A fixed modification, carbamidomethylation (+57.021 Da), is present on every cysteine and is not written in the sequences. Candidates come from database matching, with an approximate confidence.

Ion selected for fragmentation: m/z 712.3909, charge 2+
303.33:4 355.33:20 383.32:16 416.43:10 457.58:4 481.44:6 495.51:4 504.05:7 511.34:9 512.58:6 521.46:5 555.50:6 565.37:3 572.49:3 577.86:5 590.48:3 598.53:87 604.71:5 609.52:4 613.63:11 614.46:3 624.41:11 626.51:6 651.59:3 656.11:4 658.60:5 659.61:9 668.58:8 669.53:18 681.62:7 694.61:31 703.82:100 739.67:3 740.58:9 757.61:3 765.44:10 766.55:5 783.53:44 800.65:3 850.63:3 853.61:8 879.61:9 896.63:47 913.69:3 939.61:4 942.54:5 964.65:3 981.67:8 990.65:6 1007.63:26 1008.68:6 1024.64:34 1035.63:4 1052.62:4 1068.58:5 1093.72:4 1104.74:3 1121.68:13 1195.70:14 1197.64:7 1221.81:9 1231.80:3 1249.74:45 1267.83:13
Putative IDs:
* (pyro)-QSAIQLNNRLQR, very high, 99%
Mods: cyclisation to pyroglutamate on the N-terminus | Precursor mass error: -1.3 ppm | Explained intensity: 55% | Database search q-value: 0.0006 | Neutral mass: 1422.767 Da
Assignments: p-H2O 2+ 703.82, y7-NH3 896.63, b11 1249.74, y6-NH3 783.53, y8-NH3 1024.64, a4 355.33, y5-NH3 669.53, b4 383.32, b10 1121.68, y10 2+ 613.63, b6 624.41, y3 416.43, b5 511.34, a11 1221.81, y5-H2O 668.58, b9-H2O 990.65, y4-NH3 555.50, y8 2+ 521.46, a10 1093.72, y2 303.33, b11-H2O 1231.80, y6 800.65, y4 572.49, y7 913.69, b10-NH3 1104.74

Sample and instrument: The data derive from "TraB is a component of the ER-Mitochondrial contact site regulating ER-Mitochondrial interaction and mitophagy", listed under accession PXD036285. In terms of species, the sample is from Arabidopsis thaliana. Experimental condition: material: cell suspension culture; strain: PSB-D. Protease used: trypsin. Which instrument? LTQ Orbitrap Velos. Fragment masses are of low resolution, good to about 0.5 m/z.